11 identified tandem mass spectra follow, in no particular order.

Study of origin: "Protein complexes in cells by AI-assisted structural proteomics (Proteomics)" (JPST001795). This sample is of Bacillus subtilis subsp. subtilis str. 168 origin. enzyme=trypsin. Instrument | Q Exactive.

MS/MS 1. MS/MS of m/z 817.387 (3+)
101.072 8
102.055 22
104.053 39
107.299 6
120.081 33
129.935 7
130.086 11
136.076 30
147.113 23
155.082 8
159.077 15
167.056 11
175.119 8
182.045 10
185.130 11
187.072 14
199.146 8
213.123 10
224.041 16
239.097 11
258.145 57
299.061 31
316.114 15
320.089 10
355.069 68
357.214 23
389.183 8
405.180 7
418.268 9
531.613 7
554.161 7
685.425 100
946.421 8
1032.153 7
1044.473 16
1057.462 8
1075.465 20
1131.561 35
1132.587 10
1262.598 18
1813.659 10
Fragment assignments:
ion	m/z
y1 +K	147.113
y4 +SLA	418.268
y7 +PGL	685.425
y11	1131.561
y12 +M	1262.598
b3 +DM[Oxidation]G	320.089
b9	946.421
b10 +E	1075.465
y1-NH3	130.086
b10-H2O	1057.462
int(GLS)	258.145
int(GEE)	316.114
int(M[Oxidation]GIA)	389.183
E immonium	102.055
M immonium	104.053
Call: DM[Oxidation]GIALEEAELMGEEMPGLSLAK
ID confidence: probable, 90%
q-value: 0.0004
Protein's organism: Bacillus subtilis
Measured neutral mass: 2449.139 Da

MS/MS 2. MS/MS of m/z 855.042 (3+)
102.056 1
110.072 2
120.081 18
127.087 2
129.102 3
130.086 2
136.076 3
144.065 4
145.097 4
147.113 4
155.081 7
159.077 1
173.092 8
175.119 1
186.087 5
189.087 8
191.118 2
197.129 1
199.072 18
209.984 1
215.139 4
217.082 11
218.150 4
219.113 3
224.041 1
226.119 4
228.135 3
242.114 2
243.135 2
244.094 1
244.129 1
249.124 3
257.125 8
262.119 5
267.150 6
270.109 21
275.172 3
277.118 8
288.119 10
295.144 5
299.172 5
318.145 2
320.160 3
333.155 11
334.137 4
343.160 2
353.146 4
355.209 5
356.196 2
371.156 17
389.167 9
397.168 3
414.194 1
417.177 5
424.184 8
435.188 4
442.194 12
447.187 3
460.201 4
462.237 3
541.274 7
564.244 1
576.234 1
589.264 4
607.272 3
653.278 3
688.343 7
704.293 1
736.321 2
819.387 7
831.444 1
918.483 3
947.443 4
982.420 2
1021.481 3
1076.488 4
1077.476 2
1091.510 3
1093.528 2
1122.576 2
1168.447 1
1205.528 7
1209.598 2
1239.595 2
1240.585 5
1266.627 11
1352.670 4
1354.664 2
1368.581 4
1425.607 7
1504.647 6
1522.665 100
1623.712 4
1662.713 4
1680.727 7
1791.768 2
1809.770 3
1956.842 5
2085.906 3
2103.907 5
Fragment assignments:
ion	m/z
y1 +K	147.113
y2 +A	218.150
y3 +H	355.209
y5 +GE	541.274
y6 +F	688.343
y7 +M	819.387
y8 +Q	947.443
y9 +E	1076.488
y10 +E	1205.528
y11 +Y	1368.581
y12 +G	1425.607
y13 +P	1522.665
y14 +T	1623.712
y15 +G	1680.727
y16 +E	1809.770
y17 +F	1956.842
y18 +F	2103.907
b2 +DT	217.082
b3 +A	288.119
b4 +T	389.167
b5 +A	460.201
b6 +F	607.272
y1-H2O	129.102
y1-NH3	130.086
y13-H2O	1504.647
y15-H2O	1662.713
y16-H2O	1791.768
y18-H2O	2085.906
b2-H2O	199.072
b3-H2O	270.109
b4-H2O	371.156
b5-H2O	442.194
b6-H2O	589.264
a2	189.087
int(PG-CO)	127.087
int(TA-CO)	145.097
int(PG)	155.081
int(GT)	159.077
int(TA)	173.092
int(AF-CO)	191.118
int(AF)	219.113
int(ATA-H2O)	226.119
int(ATA)	244.129
int(FE-CO)	249.124
int(FF-CO)	267.150
int(FE)	277.118
int(FF)	295.144
int(PGY)	318.145
int(TAF)	320.160
int(FFE)	424.184
int(FEGT)	435.188
int(PGYE)	447.187
int(PGYEE)	576.234
int(PGYEEQ)	704.293
E immonium	102.056
H immonium	110.072
F immonium	120.081
Y immonium	136.076
Call: DTATAFFEGTPGYEEQMFGEHAK
ID confidence: confident, 99%
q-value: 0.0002
Protein's organism: Bacillus subtilis
Measured neutral mass: 2562.104 Da

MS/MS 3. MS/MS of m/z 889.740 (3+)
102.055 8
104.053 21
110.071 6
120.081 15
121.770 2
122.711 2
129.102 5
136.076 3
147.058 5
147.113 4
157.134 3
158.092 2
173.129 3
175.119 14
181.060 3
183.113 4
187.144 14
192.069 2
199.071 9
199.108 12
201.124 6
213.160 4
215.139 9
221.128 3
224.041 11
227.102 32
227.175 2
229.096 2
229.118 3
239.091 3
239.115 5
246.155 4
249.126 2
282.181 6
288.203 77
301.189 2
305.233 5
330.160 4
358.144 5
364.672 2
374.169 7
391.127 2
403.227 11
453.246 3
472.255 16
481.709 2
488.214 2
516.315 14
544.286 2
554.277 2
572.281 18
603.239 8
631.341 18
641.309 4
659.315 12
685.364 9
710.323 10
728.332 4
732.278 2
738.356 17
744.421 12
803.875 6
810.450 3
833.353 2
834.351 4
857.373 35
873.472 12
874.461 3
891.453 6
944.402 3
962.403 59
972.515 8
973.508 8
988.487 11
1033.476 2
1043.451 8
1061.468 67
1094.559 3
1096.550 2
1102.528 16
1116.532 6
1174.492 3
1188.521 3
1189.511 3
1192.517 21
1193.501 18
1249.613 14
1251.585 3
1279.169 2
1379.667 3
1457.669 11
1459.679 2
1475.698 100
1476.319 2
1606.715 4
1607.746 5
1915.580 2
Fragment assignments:
ion	m/z
y1 +R	175.119
y2 +I	288.203
y3 +D	403.227
y4 +I	516.315
y5 +D	631.341
y6 +I	744.421
y7 +E	873.472
y8 +D	988.487
y9 +N	1102.528
y10 +F	1249.613
y12 +PE	1475.698
y12++	738.356
y13 +M	1606.715
y13++	803.875
b2 +HT	239.115
b5 +SFV	572.281
b6 +S	659.315
b6++	330.160
b7 +C[+71.0371]	833.353
b8 +E	962.403
b8++	481.709
b9 +V	1061.468
b10 +M	1192.517
y1-NH3	158.092
y12-H2O	1457.669
b5-H2O	554.277
b6-H2O	641.309
b8-H2O	944.402
b9-H2O	1043.451
b10-H2O	1174.492
a5	544.286
a9	1033.476
int(PE-CO)	199.108
int(EV-CO)	201.124
int(PE)	227.102
int(EV)	229.118
int(MPE)	358.144
int(PEF)	374.169
int(SC[+71.0371]E)	391.127
int(PEFN)	488.214
int(PEFND)	603.239
int(PEFNDE)	732.278
E immonium	102.055
M immonium	104.053
H immonium	110.071
F immonium	120.081
Call: HTSFVSC[+71.0371]EVMPEFNDEIDIDIR
ID confidence: probable, 90%
Protein's organism: Bacillus subtilis
Measured neutral mass: 2666.198 Da

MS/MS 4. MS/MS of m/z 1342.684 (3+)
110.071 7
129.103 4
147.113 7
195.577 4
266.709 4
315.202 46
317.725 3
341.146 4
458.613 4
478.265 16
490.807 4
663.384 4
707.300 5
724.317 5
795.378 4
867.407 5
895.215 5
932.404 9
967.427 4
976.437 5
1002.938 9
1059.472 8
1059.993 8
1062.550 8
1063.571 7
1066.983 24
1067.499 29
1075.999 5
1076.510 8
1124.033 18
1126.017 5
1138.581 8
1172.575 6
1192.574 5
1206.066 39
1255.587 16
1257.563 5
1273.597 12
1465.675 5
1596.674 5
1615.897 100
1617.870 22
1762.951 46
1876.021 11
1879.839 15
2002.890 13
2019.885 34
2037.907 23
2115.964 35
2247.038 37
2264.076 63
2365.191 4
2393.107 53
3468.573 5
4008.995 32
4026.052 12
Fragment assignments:
ion	m/z
y1 +K	147.113
y3 +PA	315.202
y4 +Y	478.265
y15	1615.897
y16 +F	1762.951
y17 +L	1876.021
b6	724.317
b9 +ATY	1059.472
b10 +L	1172.575
b11 +T	1273.597
b16	1879.839
b18 +AS	2037.907
b19++ +I	1075.999
b20 +L	2264.076
b21++ +F	1206.066
y1-H2O	129.103
b3-H2O	341.146
b6-NH3	707.300
b11-H2O	1255.587
b17-NH3++	967.427
b18-H2O	2019.885
b19-H2O++	1066.983
b19-NH3++	1067.499
b20-NH3	2247.038
b20-NH3++	1124.033
b21-H2O	2393.107
H immonium	110.071
b19++ iso1	1076.510
Call: QETIDHATYLTPNEHEASILFPELTISEALALYPAK
ID confidence: probable, 90%
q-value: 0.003
Protein's organism: Bacillus subtilis
Measured neutral mass: 4025.030 Da

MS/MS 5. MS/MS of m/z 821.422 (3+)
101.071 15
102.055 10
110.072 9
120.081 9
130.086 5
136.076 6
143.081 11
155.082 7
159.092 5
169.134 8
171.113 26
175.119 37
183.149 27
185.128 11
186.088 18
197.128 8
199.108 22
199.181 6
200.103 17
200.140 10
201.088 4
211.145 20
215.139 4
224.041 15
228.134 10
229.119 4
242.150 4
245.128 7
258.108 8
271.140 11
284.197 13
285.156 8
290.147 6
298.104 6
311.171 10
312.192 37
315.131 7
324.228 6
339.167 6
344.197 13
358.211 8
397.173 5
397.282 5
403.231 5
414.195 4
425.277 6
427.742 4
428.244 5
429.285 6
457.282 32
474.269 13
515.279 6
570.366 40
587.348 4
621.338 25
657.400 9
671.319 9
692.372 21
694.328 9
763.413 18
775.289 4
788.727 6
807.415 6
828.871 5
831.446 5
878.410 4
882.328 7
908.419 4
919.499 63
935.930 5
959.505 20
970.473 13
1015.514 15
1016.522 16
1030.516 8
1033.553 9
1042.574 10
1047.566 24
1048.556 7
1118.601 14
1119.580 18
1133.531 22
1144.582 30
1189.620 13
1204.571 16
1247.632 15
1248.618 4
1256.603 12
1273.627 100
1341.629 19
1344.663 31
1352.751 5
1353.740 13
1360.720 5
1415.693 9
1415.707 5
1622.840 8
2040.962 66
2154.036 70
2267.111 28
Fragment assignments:
ion	m/z
y1 +R	175.119
y2 +D	290.147
y3 +L	403.231
y4 +A	474.269
y5 +F	621.338
y5++	311.171
y6 +A	692.372
y7 +A	763.413
y9 +VG	919.499
y10 +Q	1047.566
y11 +A	1118.601
y12 +A	1189.620
b2 +IP	211.145
b3 +F	358.211
b4 +V	457.282
b5 +I	570.366
b6 +S	657.400
b7 +C[+71.0371]	831.446
b8 +Q	959.505
b9 +G	1016.522
b10 +Q	1144.582
b11 +E	1273.627
b12 +A	1344.663
b13 +A	1415.693
y10-H2O++	515.279
y16-H2O++	807.415
b11-NH3	1256.603
a2	183.149
a4	429.285
int(AA)	143.081
int(AL)	185.128
int(QG)	186.088
int(AQ)	200.103
int(QV-CO)	200.140
int(EA)	201.088
int(QV)	228.134
int(LD)	229.119
int(PF)	245.128
int(QE)	258.108
int(AAQ)	271.140
int(QVG)	285.156
int(GQE)	315.131
int(PFV)	344.197
Q immonium	101.071
E immonium	102.055
F immonium	120.081
Call: IPFVISC[+71.0371]QGQEAAQVGAAFALDR
ID confidence: probable, 90%
Protein's organism: Bacillus subtilis
Measured neutral mass: 2461.244 Da

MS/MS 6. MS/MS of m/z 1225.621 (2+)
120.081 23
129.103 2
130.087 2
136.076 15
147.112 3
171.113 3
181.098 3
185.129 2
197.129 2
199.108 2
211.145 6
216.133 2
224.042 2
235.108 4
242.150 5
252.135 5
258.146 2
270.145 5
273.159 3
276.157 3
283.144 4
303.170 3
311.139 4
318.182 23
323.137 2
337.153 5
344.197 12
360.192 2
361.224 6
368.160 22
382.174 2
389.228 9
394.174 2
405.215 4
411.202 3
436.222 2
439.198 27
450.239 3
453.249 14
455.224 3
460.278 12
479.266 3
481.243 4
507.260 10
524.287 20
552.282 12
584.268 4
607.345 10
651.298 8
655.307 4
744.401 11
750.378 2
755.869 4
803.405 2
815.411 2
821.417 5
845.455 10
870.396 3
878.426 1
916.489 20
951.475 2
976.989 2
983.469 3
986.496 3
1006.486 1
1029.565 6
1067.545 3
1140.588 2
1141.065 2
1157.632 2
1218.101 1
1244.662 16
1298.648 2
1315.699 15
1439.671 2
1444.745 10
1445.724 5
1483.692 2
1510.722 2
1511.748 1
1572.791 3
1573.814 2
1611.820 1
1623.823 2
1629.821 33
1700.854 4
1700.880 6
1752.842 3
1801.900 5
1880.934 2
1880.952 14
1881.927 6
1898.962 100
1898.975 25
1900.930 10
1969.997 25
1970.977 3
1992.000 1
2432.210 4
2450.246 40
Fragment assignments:
ion	m/z
y1 +K	147.112
y2 +E	276.157
y4 +AL	460.278
y5 +F	607.345
y6 +H	744.401
y7 +T	845.455
y8 +A	916.489
y9 +I	1029.565
y10 +Q	1157.632
y11 +S	1244.662
y12 +A	1315.699
y13 +E	1444.745
y14 +Q	1572.791
y15 +G	1629.821
y15++	815.411
y16 +A	1700.854
y17 +T	1801.900
y18 +P	1898.962
y19 +A	1969.997
b2 +LG	171.113
b3 +F	318.182
b4 +Y	481.243
b5 +A	552.282
b7 +PT	750.378
b8 +A	821.417
b9 +G	878.426
b10 +Q	1006.486
y1-H2O	129.103
y1-NH3	130.087
y2-H2O	258.146
y15-H2O	1611.820
y18-H2O	1880.952
y18-NH3	1881.927
y19-NH3++	976.989
b8-H2O	803.405
a4	453.249
a5	524.287
p	2450.246
int(PT-H2O)	181.098
int(IA)	185.129
int(PT)	199.108
int(YA)	235.108
int(QI)	242.150
int(APT-H2O)	252.135
int(APT)	270.145
int(FY-CO)	283.144
int(FY)	311.139
int(GFY)	368.160
int(FYA)	382.174
int(GFYA)	439.198
int(PTAGQ)	455.224
int(PTAGQE)	584.268
F immonium	120.081
Y immonium	136.076
Call: LGFYAPTAGQEASQIATHFALEK
ID confidence: confident, 99%
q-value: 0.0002
Protein's organism: Bacillus subtilis
Measured neutral mass: 2449.227 Da

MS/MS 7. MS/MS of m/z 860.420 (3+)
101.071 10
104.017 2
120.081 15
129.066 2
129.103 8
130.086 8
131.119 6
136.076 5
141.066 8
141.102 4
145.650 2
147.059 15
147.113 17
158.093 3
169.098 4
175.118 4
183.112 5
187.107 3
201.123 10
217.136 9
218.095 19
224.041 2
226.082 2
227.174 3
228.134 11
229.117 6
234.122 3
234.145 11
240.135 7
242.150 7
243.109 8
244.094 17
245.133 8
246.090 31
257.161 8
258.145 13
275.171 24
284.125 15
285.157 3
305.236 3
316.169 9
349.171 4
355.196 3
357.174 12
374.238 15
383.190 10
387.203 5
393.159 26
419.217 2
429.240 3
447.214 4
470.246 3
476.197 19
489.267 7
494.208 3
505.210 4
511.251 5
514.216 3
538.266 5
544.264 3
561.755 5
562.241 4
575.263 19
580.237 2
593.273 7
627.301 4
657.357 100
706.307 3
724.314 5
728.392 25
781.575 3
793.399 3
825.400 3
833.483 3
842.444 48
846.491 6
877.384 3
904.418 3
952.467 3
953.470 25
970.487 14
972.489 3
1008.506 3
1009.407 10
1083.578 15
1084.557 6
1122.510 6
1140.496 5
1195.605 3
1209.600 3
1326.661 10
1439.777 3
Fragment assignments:
ion	m/z
y1 +K	147.113
y2 +Q	275.171
y3 +V	374.238
y4 +D	489.267
y4++	245.133
y6 +PA	657.357
y7 +A	728.392
y8 +N	842.444
y9 +Q	970.487
y10 +L	1083.578
y12 +DQ	1326.661
b2 +C[+71.0371]A	246.090
b3 +F	393.159
b4 +T	494.208
b5 +V	593.273
b6 +M	724.314
b10	1140.496
y1-H2O	129.103
y1-NH3	130.086
y2-H2O	257.161
y2-NH3	258.145
y8-NH3	825.400
y9-NH3	953.470
b4-H2O	476.197
b5-H2O	575.263
b6-H2O	706.307
b9-H2O	1009.407
b10-H2O	1122.510
a1	147.059
a2	218.095
int(AP-CO)	141.102
int(AP)	169.098
int(TV-H2O)	183.112
int(TV)	201.123
int(LL)	227.174
int(VQ)	228.134
int(LD)	229.117
int(APA)	240.135
int(QL)	242.150
int(QN)	243.109
int(DQ)	244.094
int(PAD)	284.125
int(LDQ)	357.174
int(PADV)	383.190
int(PADVQ)	511.251
Q immonium	101.071
F immonium	120.081
Call: C[+71.0371]AFTVMTDSLLDQLQNAPADVQK
ID confidence: probable, 90%
Protein's organism: Bacillus subtilis
Measured neutral mass: 2578.238 Da

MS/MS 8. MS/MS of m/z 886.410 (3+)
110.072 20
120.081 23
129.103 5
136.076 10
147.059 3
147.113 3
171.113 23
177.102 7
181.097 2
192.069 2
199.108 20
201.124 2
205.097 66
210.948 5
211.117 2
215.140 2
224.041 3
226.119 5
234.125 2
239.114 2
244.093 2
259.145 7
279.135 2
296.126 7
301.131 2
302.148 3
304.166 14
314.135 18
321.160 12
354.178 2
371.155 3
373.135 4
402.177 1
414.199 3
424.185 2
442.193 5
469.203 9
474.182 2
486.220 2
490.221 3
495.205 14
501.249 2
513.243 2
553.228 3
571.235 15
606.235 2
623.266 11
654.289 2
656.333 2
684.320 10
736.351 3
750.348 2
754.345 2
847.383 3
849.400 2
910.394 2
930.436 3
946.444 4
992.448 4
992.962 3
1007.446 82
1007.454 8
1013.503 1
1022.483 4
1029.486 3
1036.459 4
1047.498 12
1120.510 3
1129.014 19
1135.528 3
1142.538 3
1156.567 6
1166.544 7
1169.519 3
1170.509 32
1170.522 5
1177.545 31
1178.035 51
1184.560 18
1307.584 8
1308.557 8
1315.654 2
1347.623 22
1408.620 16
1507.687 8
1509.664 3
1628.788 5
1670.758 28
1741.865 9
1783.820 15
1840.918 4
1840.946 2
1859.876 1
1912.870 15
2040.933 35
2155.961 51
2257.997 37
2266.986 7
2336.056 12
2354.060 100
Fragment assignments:
ion	m/z
y1 +K	147.113
y2 +C[+71.0371]	321.160
y3 +C[+71.0371]	495.205
y4 +Q	623.266
y5 +I	736.351
y6 +C[+71.0371]	910.394
y7 +P	1007.446
y8 +Y	1170.509
y9++ +H	654.289
y10 +T	1408.620
y11 +V	1507.687
y11++	754.345
y12 +Y	1670.758
y13 +I	1783.820
y14 +E	1912.870
y16 +GA	2040.933
y17 +D	2155.961
y18++ +T	1129.014
y19 +P	2354.060
y19++	1177.545
b2 +FG	205.097
b3 +V	304.166
y1-H2O	129.103
y4-NH3	606.235
y19-H2O	2336.056
a2	177.102
int(PT-CO)	171.113
int(PT-H2O)	181.097
int(PT)	199.108
int(VT)	201.124
int(TH-CO)	211.117
int(TH)	239.114
int(DGA)	244.093
int(PTD-H2O)	296.126
int(HY)	301.131
int(PTD)	314.135
int(PTDG)	371.155
int(DGAE)	373.135
int(THY)	402.177
int(PTDGA)	442.193
int(YVTH)	501.249
int(PTDGAE)	571.235
H immonium	110.072
F immonium	120.081
Y immonium	136.076
Call: FGVPTDGAEIYVTHYPC[+71.0371]IQC[+71.0371]C[+71.0371]K
ID confidence: probable, 90%
Protein's organism: Bacillus subtilis
Measured neutral mass: 2656.208 Da

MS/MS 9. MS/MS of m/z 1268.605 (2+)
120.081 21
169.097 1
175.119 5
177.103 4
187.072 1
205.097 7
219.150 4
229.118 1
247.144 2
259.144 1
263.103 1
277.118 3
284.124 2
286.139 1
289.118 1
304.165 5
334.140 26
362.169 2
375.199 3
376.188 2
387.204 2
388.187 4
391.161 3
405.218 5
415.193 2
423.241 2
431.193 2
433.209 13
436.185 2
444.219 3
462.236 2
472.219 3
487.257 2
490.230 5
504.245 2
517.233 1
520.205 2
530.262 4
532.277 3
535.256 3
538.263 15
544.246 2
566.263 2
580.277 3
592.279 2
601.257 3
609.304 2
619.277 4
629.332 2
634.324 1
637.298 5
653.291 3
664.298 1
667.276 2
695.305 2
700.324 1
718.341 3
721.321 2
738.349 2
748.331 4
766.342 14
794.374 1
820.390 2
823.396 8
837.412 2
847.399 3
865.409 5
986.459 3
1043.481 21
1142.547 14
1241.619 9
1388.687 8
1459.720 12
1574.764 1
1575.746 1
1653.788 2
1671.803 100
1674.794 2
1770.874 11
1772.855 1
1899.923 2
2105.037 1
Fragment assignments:
ion	m/z
y1 +R	175.119
y2 +E	304.165
y3 +A	375.199
y4 +Y	538.263
y5 +D	653.291
y7 +GL	823.396
y8 +Y	986.459
y9 +G	1043.481
y10 +V	1142.547
y11 +V	1241.619
y12 +F	1388.687
y13 +A	1459.720
y14 +D	1574.764
y15 +P	1671.803
y16 +V	1770.874
y17 +E	1899.923
b2 +AD	187.072
b3 +F	334.140
b4 +V	433.209
b5 +G	490.230
b6 +F	637.298
b7 +E	766.342
b8 +V	865.409
y15-H2O	1653.788
b5-H2O	472.219
b7-H2O	748.331
b8-H2O	847.399
a5	462.236
a6	609.304
a7	738.349
a8	837.412
int(GF-CO)	177.103
int(GF)	205.097
int(FV-CO)	219.150
int(EV)	229.118
int(FV)	247.144
int(DF)	263.103
int(FE)	277.118
int(PDA)	284.124
int(GLD)	286.139
int(DFV)	362.169
int(FEV)	376.188
int(PDAF)	431.193
int(PDAFV)	530.262
int(PDAFVV)	629.332
F immonium	120.081
Call: ADFVGFEVPDAFVVGYGLDYAER
ID confidence: confident, 99%
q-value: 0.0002
Protein's organism: Bacillus subtilis
Measured neutral mass: 2535.195 Da

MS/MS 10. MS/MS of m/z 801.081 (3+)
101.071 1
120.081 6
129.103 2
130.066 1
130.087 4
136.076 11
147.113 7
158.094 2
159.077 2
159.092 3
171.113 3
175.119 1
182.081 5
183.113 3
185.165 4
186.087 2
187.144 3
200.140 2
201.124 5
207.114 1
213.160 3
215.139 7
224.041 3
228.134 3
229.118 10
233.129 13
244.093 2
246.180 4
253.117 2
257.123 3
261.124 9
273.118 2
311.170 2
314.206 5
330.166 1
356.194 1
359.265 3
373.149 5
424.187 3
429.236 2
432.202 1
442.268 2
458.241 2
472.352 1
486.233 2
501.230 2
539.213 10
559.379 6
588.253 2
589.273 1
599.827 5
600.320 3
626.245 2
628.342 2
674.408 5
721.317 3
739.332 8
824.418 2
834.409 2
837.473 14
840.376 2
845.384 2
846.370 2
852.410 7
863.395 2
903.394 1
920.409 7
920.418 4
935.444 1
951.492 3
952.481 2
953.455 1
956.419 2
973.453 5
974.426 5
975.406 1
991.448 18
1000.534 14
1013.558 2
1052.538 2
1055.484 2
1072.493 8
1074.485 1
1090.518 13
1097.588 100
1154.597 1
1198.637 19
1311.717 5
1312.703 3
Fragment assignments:
ion	m/z
y1 +K	147.113
y2 +V	246.180
y3 +L	359.265
y4 +L	472.352
y5 +S	559.379
y6 +D	674.408
y7 +Y	837.473
y8 +Y	1000.534
y9 +P	1097.588
y10 +T	1198.637
y10++	599.827
y11 +I	1311.717
b2 +LD	229.118
b3 +T	330.166
b5 +GN	501.230
b8 +SFQ	863.395
b9 +G	920.409
b10 +A	991.448
b11 +V	1090.518
y1-H2O	129.103
y1-NH3	130.087
b8-H2O	845.384
b8-NH3	846.370
b9-NH3	903.394
b10-NH3	974.426
a2	201.124
int(QG-CO)	158.094
int(TG)	159.077
int(AV)	171.113
int(VI-CO)	185.165
int(QG)	186.087
int(IT-CO)	187.144
int(VI)	213.160
int(IT)	215.139
int(GAV)	228.134
int(PY-CO)	233.129
int(QGA)	257.123
int(PY)	261.124
int(TGN)	273.118
int(VIT)	314.206
int(QGAV)	356.194
int(PYY)	424.187
int(DSLL)	429.236
int(PYYD)	539.213
int(PYYDS)	626.245
int(PYYDSL)	739.332
Q immonium	101.071
F immonium	120.081
Y immonium	136.076
Call: LDTGNSFQGAVITPYYDSLLVK
ID confidence: confident, 99%
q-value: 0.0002
Protein's organism: Bacillus subtilis
Measured neutral mass: 2400.221 Da

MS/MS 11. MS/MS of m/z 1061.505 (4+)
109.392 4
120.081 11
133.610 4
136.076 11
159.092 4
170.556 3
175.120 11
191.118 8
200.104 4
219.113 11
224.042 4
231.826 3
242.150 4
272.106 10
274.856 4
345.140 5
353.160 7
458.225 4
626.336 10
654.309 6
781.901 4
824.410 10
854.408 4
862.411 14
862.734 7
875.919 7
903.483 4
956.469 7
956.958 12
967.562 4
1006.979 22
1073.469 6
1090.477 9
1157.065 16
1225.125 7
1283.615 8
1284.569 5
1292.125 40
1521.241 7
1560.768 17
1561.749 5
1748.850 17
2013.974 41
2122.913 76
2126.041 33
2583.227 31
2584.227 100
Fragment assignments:
ion	m/z
y1 +R	175.120
y5	626.336
y13	1560.768
y14++ +S	824.410
y15 +T	1748.850
y16++ +Y	956.469
y17++ +T	1006.979
y18 +L	2126.041
y21 +PC[+71.0371]W	2583.227
y21++	1292.125
b2 +AF	219.113
b9	1090.477
y21-NH3++	1283.615
a2	191.118
int(QL)	242.150
int(PC[+71.0371])	272.106
int(TDQ)	345.140
int(ITDQ)	458.225
F immonium	120.081
Y immonium	136.076
W immonium	159.092
Call: AFSYETVEYITDQLPC[+71.0371]WLTYTSPETHEIIDSNLHR
ID confidence: probable, 90%
Protein's organism: Bacillus subtilis
Measured neutral mass: 4241.991 Da